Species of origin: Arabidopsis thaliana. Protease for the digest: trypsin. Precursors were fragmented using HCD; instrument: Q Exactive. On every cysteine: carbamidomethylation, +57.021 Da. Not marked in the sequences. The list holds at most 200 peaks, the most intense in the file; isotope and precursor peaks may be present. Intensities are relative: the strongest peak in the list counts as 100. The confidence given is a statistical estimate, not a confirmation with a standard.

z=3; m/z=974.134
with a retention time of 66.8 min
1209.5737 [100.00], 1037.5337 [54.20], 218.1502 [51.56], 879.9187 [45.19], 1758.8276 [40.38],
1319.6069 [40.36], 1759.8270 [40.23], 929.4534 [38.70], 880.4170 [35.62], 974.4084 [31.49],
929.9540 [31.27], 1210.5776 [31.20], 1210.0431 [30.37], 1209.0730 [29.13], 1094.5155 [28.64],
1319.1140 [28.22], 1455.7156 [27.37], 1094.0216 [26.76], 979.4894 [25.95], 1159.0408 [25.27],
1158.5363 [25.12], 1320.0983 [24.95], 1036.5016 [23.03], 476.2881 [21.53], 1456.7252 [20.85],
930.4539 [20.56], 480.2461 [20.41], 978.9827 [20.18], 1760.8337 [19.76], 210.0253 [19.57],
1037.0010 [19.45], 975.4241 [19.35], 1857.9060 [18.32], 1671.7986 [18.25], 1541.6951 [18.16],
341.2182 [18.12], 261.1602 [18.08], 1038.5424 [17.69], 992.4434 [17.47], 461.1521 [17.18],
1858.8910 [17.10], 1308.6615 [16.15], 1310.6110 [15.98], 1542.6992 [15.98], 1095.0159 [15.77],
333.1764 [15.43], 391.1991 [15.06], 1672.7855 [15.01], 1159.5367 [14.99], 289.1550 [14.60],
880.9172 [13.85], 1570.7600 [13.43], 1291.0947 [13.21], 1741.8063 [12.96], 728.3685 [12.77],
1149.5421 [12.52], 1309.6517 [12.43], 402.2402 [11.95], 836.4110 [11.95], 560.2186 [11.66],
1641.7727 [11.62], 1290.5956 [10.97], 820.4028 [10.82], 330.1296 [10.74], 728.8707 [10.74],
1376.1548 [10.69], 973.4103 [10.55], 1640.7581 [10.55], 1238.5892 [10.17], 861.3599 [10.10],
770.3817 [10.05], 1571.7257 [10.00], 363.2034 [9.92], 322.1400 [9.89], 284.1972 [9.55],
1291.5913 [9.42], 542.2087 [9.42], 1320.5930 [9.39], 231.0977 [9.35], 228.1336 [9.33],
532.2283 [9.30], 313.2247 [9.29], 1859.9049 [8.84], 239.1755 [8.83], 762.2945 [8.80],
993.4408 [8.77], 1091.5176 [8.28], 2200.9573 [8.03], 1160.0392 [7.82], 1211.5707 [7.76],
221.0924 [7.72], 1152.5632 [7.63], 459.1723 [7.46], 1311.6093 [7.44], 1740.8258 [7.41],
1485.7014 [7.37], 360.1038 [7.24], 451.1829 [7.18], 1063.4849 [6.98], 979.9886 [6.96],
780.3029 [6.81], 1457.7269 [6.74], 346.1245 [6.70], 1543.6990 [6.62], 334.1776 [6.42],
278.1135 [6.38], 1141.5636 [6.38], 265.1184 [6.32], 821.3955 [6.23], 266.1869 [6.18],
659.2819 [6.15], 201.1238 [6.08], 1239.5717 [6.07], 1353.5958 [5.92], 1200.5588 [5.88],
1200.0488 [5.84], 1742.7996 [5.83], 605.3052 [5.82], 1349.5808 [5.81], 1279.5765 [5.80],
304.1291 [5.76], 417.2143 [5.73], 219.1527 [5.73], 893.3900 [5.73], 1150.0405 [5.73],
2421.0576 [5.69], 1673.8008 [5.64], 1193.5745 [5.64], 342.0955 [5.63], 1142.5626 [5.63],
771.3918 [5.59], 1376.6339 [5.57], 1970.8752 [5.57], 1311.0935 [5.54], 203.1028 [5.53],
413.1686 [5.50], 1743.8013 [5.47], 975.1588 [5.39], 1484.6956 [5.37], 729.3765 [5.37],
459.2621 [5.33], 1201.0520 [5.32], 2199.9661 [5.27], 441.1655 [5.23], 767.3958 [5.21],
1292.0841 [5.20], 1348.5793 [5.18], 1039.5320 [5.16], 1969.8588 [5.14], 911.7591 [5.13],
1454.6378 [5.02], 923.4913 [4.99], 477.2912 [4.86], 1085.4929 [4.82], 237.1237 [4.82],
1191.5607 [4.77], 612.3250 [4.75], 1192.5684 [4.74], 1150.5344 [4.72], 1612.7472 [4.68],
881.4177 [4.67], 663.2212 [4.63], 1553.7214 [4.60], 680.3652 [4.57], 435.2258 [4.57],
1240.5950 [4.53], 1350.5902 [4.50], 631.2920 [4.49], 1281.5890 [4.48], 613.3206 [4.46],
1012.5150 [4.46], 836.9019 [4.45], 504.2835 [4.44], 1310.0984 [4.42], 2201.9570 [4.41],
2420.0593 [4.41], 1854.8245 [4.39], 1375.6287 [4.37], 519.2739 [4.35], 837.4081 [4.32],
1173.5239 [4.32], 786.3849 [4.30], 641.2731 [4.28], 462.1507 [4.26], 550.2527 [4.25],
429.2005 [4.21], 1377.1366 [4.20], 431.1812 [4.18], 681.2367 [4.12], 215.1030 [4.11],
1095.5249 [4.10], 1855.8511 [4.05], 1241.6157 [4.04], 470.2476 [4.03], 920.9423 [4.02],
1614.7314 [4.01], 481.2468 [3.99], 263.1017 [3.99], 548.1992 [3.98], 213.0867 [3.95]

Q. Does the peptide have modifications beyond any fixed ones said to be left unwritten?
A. Nope.

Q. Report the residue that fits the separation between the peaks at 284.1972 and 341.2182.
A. The peaks are 57.0210 apart, matching glycine (G) with residue mass 57.0215.

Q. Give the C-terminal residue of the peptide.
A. K (lysine).

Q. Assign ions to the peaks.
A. y2+ +AK at 218.1502; y3+ +D at 333.1764; y4+ +F at 480.2461; y6+ +SI at 680.3652; y7+ +S at 767.3958; y8+ +R at 923.4913; y9+ +N at 1037.5337; y9++ at 519.2739; y10+ +D at 1152.5632; y11+ +G at 1209.5737; y11++ at 605.3052; y12+ +V at 1308.6615; y13+ +F at 1455.7156; y13++ at 728.3685; y14+ +D at 1570.7600; y15+ +T at 1671.7986; y15++ at 836.4110; y16+ +S at 1758.8276; y16++ at 879.9187; y17+ +V at 1857.9060; y17++ at 929.4534; y18++ +V at 978.9827; y19++ +D at 1036.5016; y20++ +D at 1094.0216; y21++ +E at 1158.5363; y22++ +T at 1209.0730; y23++ +Y at 1290.5956; y24++ +G at 1319.1140; y25++ +L at 1375.6287; b3+ +GIL at 284.1972; b4+ +G at 341.2182; b5+ +Y at 504.2835; b10+ at 1063.4849; b15+ at 1612.7472; y2-NH3+ at 201.1238; y11-H2O+ at 1191.5607; y14-NH3+ at 1553.7214; y16-H2O+ at 1740.8258; y16-NH3+ at 1741.8063; y17-NH3++ at 920.9423; y20-NH3++ at 1085.4929; y21-H2O++ at 1149.5421; y22-H2O++ at 1200.0488; y23-H2O++ at 1281.5890; y24-H2O++ at 1310.0984; y24-NH3++ at 1310.6110; b3-H2O+ at 266.1869; a4+ at 313.2247; a5+ at 476.2881; int(TE-CO) at 203.1028; int(TE-H2O) at 213.0867; int(DV) at 215.1030; int(GY) at 221.0924; int(TE) at 231.0977; int(YT-CO) at 237.1237; int(IF) at 261.1602; int(DF) at 263.1017; int(YT) at 265.1184; int(GYT-H2O) at 304.1291; int(GYT) at 322.1400; int(DDV) at 330.1296; int(LGY) at 334.1776; int(EDD-H2O) at 342.0955; int(TED) at 346.1245; int(EDD) at 360.1038; int(DDVV) at 429.2005; int(LGYT) at 435.2258; int(GYTE) at 451.1829; int(EDDV) at 459.1723; int(TEDD) at 461.1521; y2+ isotope at 219.1527; a5+ isotope at 477.2912; y4+ isotope at 481.2468; y13++ isotope at 728.8707; y13++ 2nd isotope at 729.3765; y16++ isotope at 880.4170; y16++ 2nd isotope at 880.9172; y16++ 3rd isotope at 881.4177; y17++ isotope at 929.9540; y17++ 2nd isotope at 930.4539; y18++ isotope at 979.4894; y18++ 2nd isotope at 979.9886; y19++ isotope at 1037.0010; y9+ isotope at 1038.5424; y20++ isotope at 1094.5155; y20++ 2nd isotope at 1095.0159; y20++ 3rd isotope at 1095.5249; y21-H2O++ isotope at 1150.0405; y21-H2O++ 2nd isotope at 1150.5344; y21++ isotope at 1159.0408; y21++ 2nd isotope at 1159.5367; y21++ 3rd isotope at 1160.0392; y11-H2O+ isotope at 1192.5684; y11-H2O+ 2nd isotope at 1193.5745; y22-H2O++ isotope at 1200.5588; y22-H2O++ 2nd isotope at 1201.0520; y11+ isotope at 1210.5776; y11+ 2nd isotope at 1211.5707; y23++ isotope at 1291.0947; y23++ 2nd isotope at 1291.5913; y23++ 3rd isotope at 1292.0841; y24++ isotope at 1319.6069; y24++ 2nd isotope at 1320.0983; y24++ 3rd isotope at 1320.5930; y13+ isotope at 1456.7252; y13+ 2nd isotope at 1457.7269; y16-NH3+ isotope at 1742.7996; y16-NH3+ 2nd isotope at 1743.8013; y16+ isotope at 1759.8270; y16+ 2nd isotope at 1760.8337

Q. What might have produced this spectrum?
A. GILGYTEDDVVSTDFVGDNRSSIFDAK
Chance of being right: 99%
Alternatives: none

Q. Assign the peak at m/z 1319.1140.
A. Ion: y24++. m/z: 1319.1140. Corresponds to the last 24 residues (GYTEDDVVSTDFVGDNRSSIFDAK), charge 2+.